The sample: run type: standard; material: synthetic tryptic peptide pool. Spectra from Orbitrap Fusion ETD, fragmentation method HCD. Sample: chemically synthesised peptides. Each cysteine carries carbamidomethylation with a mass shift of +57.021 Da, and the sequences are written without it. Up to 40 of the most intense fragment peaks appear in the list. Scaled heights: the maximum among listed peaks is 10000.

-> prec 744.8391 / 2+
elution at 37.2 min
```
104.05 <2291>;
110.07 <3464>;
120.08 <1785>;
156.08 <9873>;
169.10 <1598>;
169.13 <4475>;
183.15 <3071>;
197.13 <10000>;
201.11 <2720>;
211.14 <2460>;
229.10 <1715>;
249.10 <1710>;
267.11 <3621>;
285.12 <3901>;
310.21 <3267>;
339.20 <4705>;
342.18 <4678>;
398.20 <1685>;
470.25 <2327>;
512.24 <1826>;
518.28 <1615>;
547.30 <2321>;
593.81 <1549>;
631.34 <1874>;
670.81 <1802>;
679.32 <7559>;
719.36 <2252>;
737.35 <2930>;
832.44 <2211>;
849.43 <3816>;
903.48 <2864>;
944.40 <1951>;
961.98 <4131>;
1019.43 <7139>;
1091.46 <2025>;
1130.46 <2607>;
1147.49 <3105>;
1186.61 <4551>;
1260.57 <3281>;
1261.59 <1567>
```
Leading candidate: MPLQSEEEFIEH - 50% / MPLQSEEEFLEH - 50%
These differ only by I and L, which have the same mass.
Measured neutral mass: 1487.664 Da
Labelled peaks (first sequence): 156.08 [y1 +H], 285.12 [y2 +E], 398.20 [y3 +I], 1019.43 [y8], 1147.49 [y9 +Q], 1260.57 [y10 +L], 679.32 [y11^2+ +P], 229.10 [b2 +MP], 342.18 [b3 +L], 470.25 [b4 +Q], 944.40 [b8], 1091.46 [b9 +F], 267.11 [y2-H2O], 1130.46 [y9-NH3], 670.81 [y11-NH3^2+], 201.11 [a2], 183.15 [internal PL-CO], 211.14 [internal PL], 339.20 [internal PLQ], 104.05 [imm(M)], 110.07 [imm(H)], 120.08 [imm(F)], 1261.59 [y10 M+1]